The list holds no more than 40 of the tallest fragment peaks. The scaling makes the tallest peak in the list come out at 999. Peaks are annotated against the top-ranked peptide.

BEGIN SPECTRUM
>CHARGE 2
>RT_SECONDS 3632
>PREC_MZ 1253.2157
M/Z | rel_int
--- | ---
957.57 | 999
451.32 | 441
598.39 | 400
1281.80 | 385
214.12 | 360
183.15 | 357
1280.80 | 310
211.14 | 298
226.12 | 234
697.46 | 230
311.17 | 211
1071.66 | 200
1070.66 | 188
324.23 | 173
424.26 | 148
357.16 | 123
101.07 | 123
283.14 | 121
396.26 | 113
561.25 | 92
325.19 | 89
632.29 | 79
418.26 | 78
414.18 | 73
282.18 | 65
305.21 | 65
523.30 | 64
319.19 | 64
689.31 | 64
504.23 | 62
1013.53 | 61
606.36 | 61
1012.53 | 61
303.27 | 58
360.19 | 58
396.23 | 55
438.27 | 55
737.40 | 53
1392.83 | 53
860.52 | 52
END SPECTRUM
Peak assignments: 451.32 -> y1 +K[TMTpro] | 598.39 -> y2 +F | 697.46 -> y3 +V | 860.52 -> y4 +Y | 957.57 -> y5 +P | 1070.66 -> y6 +L | 1280.80 -> y8 +PI | 214.12 -> b2 +VN | 311.17 -> b3 +P | 424.26 -> b4 +I | 396.26 -> a4 | 183.15 -> internal PI-28 | 211.14 -> internal PI | 226.12 -> internal PQ | 283.14 -> internal GPQ | 324.23 -> internal PIL | 325.19 -> internal NPI | 357.16 -> internal PQM | 360.19 -> internal PYV | 396.23 -> internal LGPQ | 414.18 -> internal GPQM | 438.27 -> internal NPIL | 504.23 -> internal PQMF | 606.36 -> internal PILGPQ | 632.29 -> internal PQMFQ | 101.07 -> Imm-Q | 305.21 -> whole tag | 1071.66 -> y6 13C | 1281.80 -> y8 13C
Assignment: VNPILGPQMFQPILPYVFK[TMTpro] 0.99
Chemical formula: C116[13C]7H190N24[15N]2O27S
Mass error: -0.9 ppm
Bond coverage: 10 of 18
From protein: Importin-11 (IPO11, Q9UI26)
Protein's organism: Homo sapiens
Order not fixed by the main ion series: V1-N2, L5-Q11, P12-I13

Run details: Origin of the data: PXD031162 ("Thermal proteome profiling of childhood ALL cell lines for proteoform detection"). Sample from Homo sapiens. Conditions of this sample: material: cells; health: childhood B cell precursor acute lymphoblastic leukemia; extract: soluble protein after heat treatment; fraction: 56. The peptides come from proteins digested with trypsin. The fragmentation method was HCD, and the measurements were made on Q Exactive HF.